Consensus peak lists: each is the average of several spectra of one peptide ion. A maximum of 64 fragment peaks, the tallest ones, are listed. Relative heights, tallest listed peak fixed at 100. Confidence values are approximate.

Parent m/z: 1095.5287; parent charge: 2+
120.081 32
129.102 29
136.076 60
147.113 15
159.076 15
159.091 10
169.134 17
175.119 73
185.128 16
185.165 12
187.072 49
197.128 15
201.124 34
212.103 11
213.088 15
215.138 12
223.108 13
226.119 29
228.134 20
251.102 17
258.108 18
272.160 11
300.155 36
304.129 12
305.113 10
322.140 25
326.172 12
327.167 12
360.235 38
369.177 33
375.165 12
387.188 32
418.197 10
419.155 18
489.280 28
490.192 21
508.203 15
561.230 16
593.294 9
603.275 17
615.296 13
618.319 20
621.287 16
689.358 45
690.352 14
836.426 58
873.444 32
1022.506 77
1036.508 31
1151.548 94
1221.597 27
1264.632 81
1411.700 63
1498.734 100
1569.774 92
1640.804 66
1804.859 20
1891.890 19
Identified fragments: 120.08 is immonium F; 136.08 is immonium Y; 159.08 is a2; 159.09 is immonium W; 175.12 is y1; 187.07 is b2; 201.12 is internal IS; 223.11 is internal SY-CO; 251.10 is internal SY; 272.16 is a3; 300.16 is b3; 304.13 is internal SYA-H2O; 322.14 is internal SYA; 360.24 is y3; 369.18 is b4-H2O; 387.19 is b4; 489.28 is y4; 593.29 is a6; 603.28 is b6-H2O; 618.32 is y5; 621.29 is b6; 689.36 is y6; 690.35 is y6 isotope; 836.43 is y7; 1022.51 is y8; 1151.55 is y9; 1264.63 is y10; 1411.70 is y11; 1498.73 is y12; 1569.77 is y13; 1640.80 is y14
Peptide call: GEISYAASFIEWFAEEGKR [99%]
Backbone bonds with an ion: 16 of 18
Species: Escherichia coli

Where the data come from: Source organism: Escherichia coli. Fragmentation was carried out by HCD.